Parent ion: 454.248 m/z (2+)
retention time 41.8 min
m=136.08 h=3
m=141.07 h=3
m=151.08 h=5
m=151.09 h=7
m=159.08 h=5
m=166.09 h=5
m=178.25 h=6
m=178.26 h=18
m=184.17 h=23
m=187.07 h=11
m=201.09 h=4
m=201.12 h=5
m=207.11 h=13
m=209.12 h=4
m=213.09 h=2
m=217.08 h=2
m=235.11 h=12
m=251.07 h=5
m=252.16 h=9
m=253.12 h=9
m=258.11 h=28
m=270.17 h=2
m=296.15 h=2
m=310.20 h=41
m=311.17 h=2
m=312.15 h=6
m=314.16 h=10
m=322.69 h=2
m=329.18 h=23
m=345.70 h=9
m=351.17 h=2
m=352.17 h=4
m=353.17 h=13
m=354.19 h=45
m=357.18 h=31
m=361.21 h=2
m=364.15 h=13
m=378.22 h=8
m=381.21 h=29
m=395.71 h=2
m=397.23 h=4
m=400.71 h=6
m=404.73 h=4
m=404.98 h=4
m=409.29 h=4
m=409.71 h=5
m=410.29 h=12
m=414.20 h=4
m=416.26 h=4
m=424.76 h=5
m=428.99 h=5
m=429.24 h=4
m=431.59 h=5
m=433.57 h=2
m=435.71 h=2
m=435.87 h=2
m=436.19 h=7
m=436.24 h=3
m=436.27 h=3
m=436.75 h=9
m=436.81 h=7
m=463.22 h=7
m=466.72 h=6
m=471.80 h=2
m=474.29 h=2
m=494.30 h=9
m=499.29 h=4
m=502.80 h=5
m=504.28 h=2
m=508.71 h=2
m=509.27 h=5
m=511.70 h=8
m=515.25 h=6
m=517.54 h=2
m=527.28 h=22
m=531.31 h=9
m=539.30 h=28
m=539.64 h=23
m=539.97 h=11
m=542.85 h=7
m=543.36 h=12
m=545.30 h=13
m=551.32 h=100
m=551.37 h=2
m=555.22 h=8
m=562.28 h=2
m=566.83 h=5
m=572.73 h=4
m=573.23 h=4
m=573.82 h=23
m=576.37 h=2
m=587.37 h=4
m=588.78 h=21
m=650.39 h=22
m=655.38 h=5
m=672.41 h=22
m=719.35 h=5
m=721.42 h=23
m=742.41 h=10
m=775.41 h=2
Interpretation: GEAVGIKSF
Conf.: confident
Chemical formula: C41H66N10O13
Matched intensity: 37%
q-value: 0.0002
Source protein: Integrin alpha-7 (ITGA7, Q13683)
Taxon: Homo sapiens
Precursor neutral mass: 906.481 Da
Stretches of unproven order: G1-E2
Fragment annotation:
  551.32 y5+
  357.18 b4+
  381.21 y3+
  258.11 b3+
  329.18 a4+
  721.42 y7+
  650.39 y6+
  527.28 b6+
  235.11 y2-H2O+
  187.07 b2+
  742.41 b8+
  253.12 y2+
  494.30 y4+
  166.09 y1+
  509.27 b6-H2O+
  159.08 a2+
  655.38 b7+
  414.20 b5+
  499.29 a6+
  361.21 y7++

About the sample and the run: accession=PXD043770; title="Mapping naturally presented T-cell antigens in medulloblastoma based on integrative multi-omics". Species: Homo sapiens. Conditions of this sample: material: brain tumor tissue; clinical group: medulloblastoma; extract: HLA class I immunoprecipitation (W6/32). A protease was not used on the sample before the peptides were measured. The instrument was Orbitrap Fusion Lumos, and the fragmentation method was CID.